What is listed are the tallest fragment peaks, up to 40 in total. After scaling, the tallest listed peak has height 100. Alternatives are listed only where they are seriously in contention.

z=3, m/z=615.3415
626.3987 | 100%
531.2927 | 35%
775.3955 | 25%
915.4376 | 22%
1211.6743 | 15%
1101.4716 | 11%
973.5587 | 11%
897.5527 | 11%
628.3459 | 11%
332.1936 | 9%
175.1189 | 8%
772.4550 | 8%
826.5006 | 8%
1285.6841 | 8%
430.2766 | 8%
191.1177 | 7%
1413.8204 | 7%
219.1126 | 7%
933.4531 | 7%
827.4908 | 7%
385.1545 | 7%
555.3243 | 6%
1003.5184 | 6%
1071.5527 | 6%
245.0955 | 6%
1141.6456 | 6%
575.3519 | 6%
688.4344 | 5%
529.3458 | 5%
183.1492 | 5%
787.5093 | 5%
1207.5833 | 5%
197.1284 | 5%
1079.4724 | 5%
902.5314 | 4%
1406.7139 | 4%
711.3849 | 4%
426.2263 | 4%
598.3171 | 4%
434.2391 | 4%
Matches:
- ATPPPPAAPM(ox)ASIPVAAIR, probability 0.90
Calculated mass: 1843.0026 Da
Share of listed intensity explained: 43%
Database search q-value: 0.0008
Source protein: Dihydrolipoyllysine-residue succinyltransferase component of 2-oxoglutarate dehydrogenase complex, mitochondrial (g.42201, A0A1B6GT63)
Location: 208-226
Stretches of unproven order: A1-A8, P9-M10, A11-I13, A16-I18
Assigned peaks:
626.3987 | 100% y6+
531.2927 | 35% internal PPPPAA
775.3955 | 25% none
915.4376 | 22% none
1211.6743 | 15% none
1101.4716 | 11% none
973.5587 | 11% none
897.5527 | 11% y9+
628.3459 | 11% none
332.1936 | 9% none
175.1189 | 8% y1+
772.4550 | 8% none
826.5006 | 8% none
1285.6841 | 8% none
430.2766 | 8% y4+
191.1177 | 7% none
1413.8204 | 7% y15-CH4SO+
219.1126 | 7% none
933.4531 | 7% none
827.4908 | 7% none
385.1545 | 7% none
555.3243 | 6% none
1003.5184 | 6% none
1071.5527 | 6% none
245.0955 | 6% none
1141.6456 | 6% y11+
575.3519 | 6% none
688.4344 | 5% none
529.3458 | 5% y5+
183.1492 | 5% none
787.5093 | 5% none
1207.5833 | 5% none
197.1284 | 5% none
1079.4724 | 5% none
902.5314 | 4% none
1406.7139 | 4% none
711.3849 | 4% none
426.2263 | 4% none
598.3171 | 4% none
434.2391 | 4% internal PPPAA

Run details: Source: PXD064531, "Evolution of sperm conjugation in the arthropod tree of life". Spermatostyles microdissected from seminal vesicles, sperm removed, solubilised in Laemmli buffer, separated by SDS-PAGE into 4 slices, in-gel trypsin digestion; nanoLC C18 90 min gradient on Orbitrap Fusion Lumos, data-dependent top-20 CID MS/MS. Experimental condition: organism: Cuerna striata; material: spermatostyles (pooled from several males); extract: SDS-PAGE gel slice, in-gel tryptic digest; fraction: gel slice 3. Digestion enzyme: trypsin. Data were collected on Orbitrap Fusion Lumos.